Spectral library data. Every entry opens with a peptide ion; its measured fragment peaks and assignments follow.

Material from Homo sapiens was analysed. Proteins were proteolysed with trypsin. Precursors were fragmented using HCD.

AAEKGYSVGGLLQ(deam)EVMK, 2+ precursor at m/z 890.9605
pico 102.055 intens. 15 = imm E;
pico 104.053 intens. 10 = imm M;
pico 115.087 intens. 9 = a2+;
pico 120.081 intens. 12;
pico 129.102 intens. 100 = y1-H2O+;
pico 130.086 intens. 10 = y1-NH3+;
pico 141.102 intens. 7;
pico 143.081 intens. 23 = b2+;
pico 147.112 intens. 22 = y1+;
pico 225.098 intens. 10;
pico 240.134 intens. 44 = internal-EK-H2O;
pico 258.144 intens. 13 = internal-EK;
pico 272.124 intens. 9 = b3+;
pico 278.153 intens. 26 = y2+;
pico 284.124 intens. 23;
pico 369.213 intens. 9;
pico 377.222 intens. 13 = y3+;
pico 397.208 intens. 7;
pico 400.219 intens. 6 = b4+;
pico 439.228 intens. 9 = b5-H2O+;
pico 457.240 intens. 13 = b5+;
pico 506.265 intens. 13 = y4+;
pico 517.273 intens. 5 = b11++;
pico 592.308 intens. 10 = a6+;
pico 620.303 intens. 14 = b6+;
pico 635.306 intens. 9 = y5+;
pico 707.337 intens. 6 = b7+;
pico 712.308 intens. 6;
pico 748.393 intens. 8 = y6+;
pico 755.403 intens. 18 = y14++;
pico 788.397 intens. 7 = b8-H2O+;
pico 806.403 intens. 8 = b8+;
pico 811.379 intens. 7;
pico 918.496 intens. 7 = y8+;
pico 975.516 intens. 28 = y9+;
pico 1033.526 intens. 8 = b11+;
pico 1074.587 intens. 11 = y10+;
pico 1161.620 intens. 26 = y11+;
pico 1324.684 intens. 10 = y12+;
pico 1381.704 intens. 34 = y13+
Est. probability: 99%